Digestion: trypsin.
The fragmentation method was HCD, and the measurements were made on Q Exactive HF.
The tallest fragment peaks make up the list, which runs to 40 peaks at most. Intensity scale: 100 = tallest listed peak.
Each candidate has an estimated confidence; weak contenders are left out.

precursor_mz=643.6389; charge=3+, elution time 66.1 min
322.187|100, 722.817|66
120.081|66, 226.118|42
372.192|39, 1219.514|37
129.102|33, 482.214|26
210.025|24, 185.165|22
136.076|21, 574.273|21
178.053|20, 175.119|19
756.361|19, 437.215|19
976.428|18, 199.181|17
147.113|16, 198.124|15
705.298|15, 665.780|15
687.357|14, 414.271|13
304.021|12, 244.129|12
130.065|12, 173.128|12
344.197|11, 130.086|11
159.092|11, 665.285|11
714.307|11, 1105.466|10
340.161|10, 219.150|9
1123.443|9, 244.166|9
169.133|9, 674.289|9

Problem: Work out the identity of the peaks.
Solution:
322.19  y2
722.82  y11²⁺
120.08  imm F
226.12  internal PQ
372.19  b3
1219.51  y9
574.27  y4
175.12  y1
437.22  y3
976.43  y7
198.12  internal PQ-CO
665.78  y10-NH3²⁺
687.36  y5
344.20  a3
665.29  y10-H2O²⁺
714.31  y11-NH3²⁺
1105.47  y8
340.16  internal PQN
674.29  y10²⁺

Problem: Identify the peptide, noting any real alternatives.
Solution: (pyro)-QFLLPQNEC(cam)ELHDFR
P(correct): 0.99
Next best: none found

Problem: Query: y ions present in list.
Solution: y1, y2, y3, y4, y5, y7, y8, y9, y10 and y11.